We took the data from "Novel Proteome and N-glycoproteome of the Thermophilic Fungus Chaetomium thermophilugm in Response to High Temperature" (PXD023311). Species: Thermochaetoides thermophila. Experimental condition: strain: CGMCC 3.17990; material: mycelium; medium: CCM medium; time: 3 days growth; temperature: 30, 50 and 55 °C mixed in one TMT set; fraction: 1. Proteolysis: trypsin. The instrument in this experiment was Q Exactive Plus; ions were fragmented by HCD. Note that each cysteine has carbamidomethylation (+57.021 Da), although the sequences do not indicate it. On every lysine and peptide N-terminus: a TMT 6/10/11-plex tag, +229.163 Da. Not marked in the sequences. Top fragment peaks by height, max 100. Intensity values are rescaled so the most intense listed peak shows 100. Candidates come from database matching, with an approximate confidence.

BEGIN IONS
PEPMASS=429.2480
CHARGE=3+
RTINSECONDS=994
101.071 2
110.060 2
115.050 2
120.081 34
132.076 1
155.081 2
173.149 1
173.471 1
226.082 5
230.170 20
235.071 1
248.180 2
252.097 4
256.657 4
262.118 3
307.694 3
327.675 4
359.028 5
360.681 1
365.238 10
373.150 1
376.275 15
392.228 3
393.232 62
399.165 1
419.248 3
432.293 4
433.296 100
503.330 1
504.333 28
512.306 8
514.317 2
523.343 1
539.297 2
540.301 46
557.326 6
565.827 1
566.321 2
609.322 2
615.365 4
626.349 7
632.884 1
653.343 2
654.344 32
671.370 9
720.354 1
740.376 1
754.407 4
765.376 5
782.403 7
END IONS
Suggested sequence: YFNQAGK
Confidence in the match: 99%
Mods: only the fixed ones
Chemical formula: C54[13C]8H94N12[15N]2O15
Matched intensity: 83%
Backbone bonds with an ion: 6 of 6
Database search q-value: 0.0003
Protein's organism: Chaetomium thermophilum
Order taken from the database: none
Peak annotations:
* 433.296 = y(2)
* 393.232 = b(1)
* 540.301 = b(2)
* 120.081 = F immonium
* 654.344 = b(3)
* 504.333 = y(3)
* 230.170 = cleaved tag
* 376.275 = y(1)
* 365.238 = a(1)
* 512.306 = a(2)
* 782.403 = b(4)
* 626.349 = a(3)
* 765.376 = b(4)-NH3
* 615.365 = y(4)-NH3
* 754.407 = a(4)
* 262.118 = internal FN
* 101.071 = Q immonium